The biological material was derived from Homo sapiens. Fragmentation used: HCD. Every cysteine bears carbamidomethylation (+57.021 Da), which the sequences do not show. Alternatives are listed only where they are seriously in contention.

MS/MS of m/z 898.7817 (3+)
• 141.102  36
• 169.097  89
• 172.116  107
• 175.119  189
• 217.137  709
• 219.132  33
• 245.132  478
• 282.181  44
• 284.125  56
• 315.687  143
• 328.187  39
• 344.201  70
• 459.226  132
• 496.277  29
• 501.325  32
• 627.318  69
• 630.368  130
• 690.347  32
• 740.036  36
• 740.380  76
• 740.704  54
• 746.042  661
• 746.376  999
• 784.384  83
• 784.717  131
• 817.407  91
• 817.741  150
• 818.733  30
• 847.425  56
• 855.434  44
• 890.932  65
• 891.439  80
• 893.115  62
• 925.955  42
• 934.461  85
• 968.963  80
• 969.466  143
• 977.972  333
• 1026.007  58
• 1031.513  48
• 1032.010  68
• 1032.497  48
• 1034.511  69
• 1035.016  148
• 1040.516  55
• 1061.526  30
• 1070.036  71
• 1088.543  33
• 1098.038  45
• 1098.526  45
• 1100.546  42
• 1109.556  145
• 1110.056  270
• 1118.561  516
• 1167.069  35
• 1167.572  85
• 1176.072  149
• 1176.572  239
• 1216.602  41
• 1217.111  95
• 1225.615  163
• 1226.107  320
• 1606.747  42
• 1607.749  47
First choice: MIVDPAISSSGPAGSYRPYDEGLRR (very high, 99%)
PTMs: none
Chemical formula: C116H184N34O38S
Mass error: +0.0 ppm
Source protein: Lysosomal alpha-glucosidase (GAA, P10253)
Organism: Homo sapiens
Neutral mass: 2693.323 Da
Order not fixed by the main ion series: M1-I2, G11-D20, G22-R24
Peak identities:
• 141.102  36 internal PA-CO
• 169.097  89 internal PA
• 172.116  107 n/a
• 175.119  189 y1
• 217.137  709 a2
• 219.132  33 n/a
• 245.132  478 b2
• 282.181  44 internal PAI
• 284.125  56 internal DPA
• 315.687  143 y5^2
• 328.187  39 internal IVD
• 344.201  70 b3
• 459.226  132 b4
• 496.277  29 n/a
• 501.325  32 y4
• 627.318  69 b6
• 630.368  130 y5
• 690.347  32 n/a
• 740.036  36 n/a
• 740.380  76 n/a
• 740.704  54 n/a
• 746.042  661 n/a
• 746.376  999 n/a
• 784.384  83 y22^3
• 784.717  131 y22^3 isotope
• 817.407  91 y23^3
• 817.741  150 y23^3 isotope
• 818.733  30 n/a
• 847.425  56 y15^2
• 855.434  44 n/a
• 890.932  65 y16^2
• 891.439  80 y7-NH3
• 893.115  62 prec-NH3^3
• 925.955  42 n/a
• 934.461  85 y17^2
• 968.963  80 y18-H2O^2
• 969.466  143 y18-NH3^2
• 977.972  333 y18^2
• 1026.007  58 y19-NH3^2
• 1031.513  48 n/a
• 1032.010  68 n/a
• 1032.497  48 n/a
• 1034.511  69 y19^2
• 1035.016  148 y19^2 isotope
• 1040.516  55 b11-H2O
• 1061.526  30 y20-NH3^2
• 1070.036  71 y20^2
• 1088.543  33 n/a
• 1098.038  45 n/a
• 1098.526  45 n/a
• 1100.546  42 n/a
• 1109.556  145 y21-H2O^2
• 1110.056  270 y21-NH3^2
• 1118.561  516 y21^2
• 1167.069  35 y22-H2O^2
• 1167.572  85 y22-H2O^2 isotope
• 1176.072  149 y22^2
• 1176.572  239 y22^2 isotope
• 1216.602  41 y23-H2O^2
• 1217.111  95 y23-H2O^2 isotope
• 1225.615  163 y23^2
• 1226.107  320 y23^2 isotope
• 1606.747  42 n/a
• 1607.749  47 n/a